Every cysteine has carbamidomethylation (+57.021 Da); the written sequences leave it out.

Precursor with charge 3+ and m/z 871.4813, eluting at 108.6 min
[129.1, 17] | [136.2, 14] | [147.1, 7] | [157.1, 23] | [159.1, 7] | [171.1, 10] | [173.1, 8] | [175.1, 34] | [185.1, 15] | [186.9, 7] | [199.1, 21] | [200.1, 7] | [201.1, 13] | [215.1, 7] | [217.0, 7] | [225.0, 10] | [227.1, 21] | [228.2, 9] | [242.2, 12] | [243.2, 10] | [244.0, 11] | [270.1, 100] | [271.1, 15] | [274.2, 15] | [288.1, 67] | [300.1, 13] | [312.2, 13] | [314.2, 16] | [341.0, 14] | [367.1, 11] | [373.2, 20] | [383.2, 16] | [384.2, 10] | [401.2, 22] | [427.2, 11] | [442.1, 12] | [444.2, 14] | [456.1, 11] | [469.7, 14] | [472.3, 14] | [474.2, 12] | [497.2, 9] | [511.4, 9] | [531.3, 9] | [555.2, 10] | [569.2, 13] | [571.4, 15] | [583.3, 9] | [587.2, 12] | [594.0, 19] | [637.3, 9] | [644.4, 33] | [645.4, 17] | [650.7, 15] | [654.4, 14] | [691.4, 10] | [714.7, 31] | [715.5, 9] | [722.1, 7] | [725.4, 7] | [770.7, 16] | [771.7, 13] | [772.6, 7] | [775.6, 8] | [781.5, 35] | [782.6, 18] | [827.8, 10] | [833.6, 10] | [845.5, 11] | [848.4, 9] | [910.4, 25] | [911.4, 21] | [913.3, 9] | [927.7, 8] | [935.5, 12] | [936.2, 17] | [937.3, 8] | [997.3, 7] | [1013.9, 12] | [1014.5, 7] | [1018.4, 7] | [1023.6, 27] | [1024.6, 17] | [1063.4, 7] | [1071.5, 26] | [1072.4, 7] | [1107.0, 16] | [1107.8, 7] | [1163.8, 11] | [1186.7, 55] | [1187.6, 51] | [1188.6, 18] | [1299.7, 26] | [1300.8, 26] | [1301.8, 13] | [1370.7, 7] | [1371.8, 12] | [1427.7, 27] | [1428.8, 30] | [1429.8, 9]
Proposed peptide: SSILADGVESLLGAIYLEHGLTVVR [99%]
Calculated mass: 2611.4221 Da
Intensity explained: 51%
Bond coverage: 17 of 24
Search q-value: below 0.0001
Protein match: Ribonuclease 3 (rnc, A0QV20)
Measured neutral mass: 2611.422 Da
Stretches of unproven order: S1-I3, G7-V8, E9-L12, G20-L21
Assignments:
  136.2 immonium Y
  147.1 a2
  157.1 b2-H2O or y1-H2O
  175.1 y1
  270.1 b3-H2O
  274.2 y2
  288.1 b3
  373.2 y3
  383.2 b4-H2O
  401.2 b4
  472.3 b5
  474.2 y4
  569.2 b6-H2O
  587.2 b6
  644.4 y6
  645.4 y6 isotope
  714.7 y13++ or y20+++
  725.4 b8-H2O
  781.5 y7
  782.6 y7 isotope
  910.4 y8
  935.5 y17++
  1013.9 y19++ or b20++
  1023.6 y9
  1024.6 y9 isotope
  1186.7 y10
  1187.6 y10 isotope
  1299.7 y11
  1300.8 y11 isotope
  1370.7 y12
  1427.7 y13
  1428.8 y13 isotope

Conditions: Species sampled: Mycolicibacterium smegmatis. The sample: material: whole cells; medium: Middlebrook 7H9; time: mid-exponential phase (OD600 0.8); genotype: nagA deletion mutant. Digestion of the proteins employed trypsin. The data come from Orbitrap Fusion. MS2 resolution: low (0.5 m/z tolerance).